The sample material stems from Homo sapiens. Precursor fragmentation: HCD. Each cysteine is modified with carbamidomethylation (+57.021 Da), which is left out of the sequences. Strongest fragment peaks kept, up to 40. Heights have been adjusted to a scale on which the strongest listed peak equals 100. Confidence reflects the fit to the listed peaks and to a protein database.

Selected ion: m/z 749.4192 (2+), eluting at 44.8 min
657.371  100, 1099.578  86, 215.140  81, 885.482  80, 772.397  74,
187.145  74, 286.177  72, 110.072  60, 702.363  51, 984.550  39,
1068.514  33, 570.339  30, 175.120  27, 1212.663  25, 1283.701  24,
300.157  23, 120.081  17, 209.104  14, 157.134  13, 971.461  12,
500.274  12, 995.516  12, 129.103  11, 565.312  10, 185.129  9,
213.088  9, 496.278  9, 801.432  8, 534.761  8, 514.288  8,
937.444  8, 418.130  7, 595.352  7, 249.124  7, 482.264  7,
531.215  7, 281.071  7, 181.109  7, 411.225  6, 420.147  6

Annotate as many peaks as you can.
y1 (175.120), y5 (570.339), y6 (657.371), y7 (772.397), y8 (885.482), y9 (984.550), y10 (1099.578), y11 (1212.663), y12 (1283.701), b2 (215.140), b3 (286.177), b5 (514.288), b5-H2O (496.278), b6-H2O (595.352), a2 (187.145), int LA-CO (157.134), int LA (185.129), int AID (300.157)

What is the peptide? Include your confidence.
TLAIDVLDSPQAVR
Confidence: very high